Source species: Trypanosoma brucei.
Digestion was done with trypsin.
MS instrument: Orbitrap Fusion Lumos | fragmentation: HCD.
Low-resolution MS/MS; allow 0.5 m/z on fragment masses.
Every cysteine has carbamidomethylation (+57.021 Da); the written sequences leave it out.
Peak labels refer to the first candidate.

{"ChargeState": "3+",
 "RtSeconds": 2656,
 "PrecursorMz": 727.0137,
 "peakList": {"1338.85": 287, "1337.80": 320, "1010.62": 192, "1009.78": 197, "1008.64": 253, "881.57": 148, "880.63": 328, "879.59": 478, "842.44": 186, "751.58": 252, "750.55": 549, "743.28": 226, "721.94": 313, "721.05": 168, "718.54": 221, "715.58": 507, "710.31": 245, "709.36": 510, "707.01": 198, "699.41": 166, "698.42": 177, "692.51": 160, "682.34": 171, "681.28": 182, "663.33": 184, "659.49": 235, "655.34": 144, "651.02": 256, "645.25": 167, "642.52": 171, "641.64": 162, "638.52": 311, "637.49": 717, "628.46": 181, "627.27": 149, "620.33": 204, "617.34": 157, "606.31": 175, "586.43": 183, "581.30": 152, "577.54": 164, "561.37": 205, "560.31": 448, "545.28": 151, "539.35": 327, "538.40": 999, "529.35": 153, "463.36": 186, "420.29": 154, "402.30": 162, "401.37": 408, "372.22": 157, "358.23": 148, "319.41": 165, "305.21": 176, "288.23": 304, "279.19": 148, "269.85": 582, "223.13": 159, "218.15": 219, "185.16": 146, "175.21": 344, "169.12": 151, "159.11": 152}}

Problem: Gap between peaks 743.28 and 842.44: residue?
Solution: Peak-to-peak difference 99.16; matches valine (V), residue mass 99.07.

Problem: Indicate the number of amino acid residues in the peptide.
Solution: The peptide has 19 residues.

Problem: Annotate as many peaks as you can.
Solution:
ion	m/z
y4	538.40
y5	637.49
y4++	269.85
y6	750.55
b13++	715.58
y7	879.59
y3	401.37
y1	175.21
y4 13C	539.35
y11	1337.80
y5 13C	638.52
y2	288.23
y11 13C	1338.85
b12++	651.02
y8	1008.64
y6 13C	751.58
b7	743.28
b2	218.15
y8 13C	1009.78
b9-H2O++	463.36
b8	842.44
b11++	586.43
b3	305.21
b6	606.31
prec-H2O+++	721.05
y5++	319.41
b7++	372.22
b4	420.29
b10++	529.35

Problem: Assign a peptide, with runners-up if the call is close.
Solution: CGSDADHVTNNEELVHILR [0.99]

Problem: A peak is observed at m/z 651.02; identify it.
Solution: The ion observed at m/z 651.02 is b12++. It represents the first 12 residues (CGSDADHVTNNE), charge 2+.

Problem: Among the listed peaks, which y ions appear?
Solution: y1, y2, y3, y4, y5, y6, y7, y8 and y11.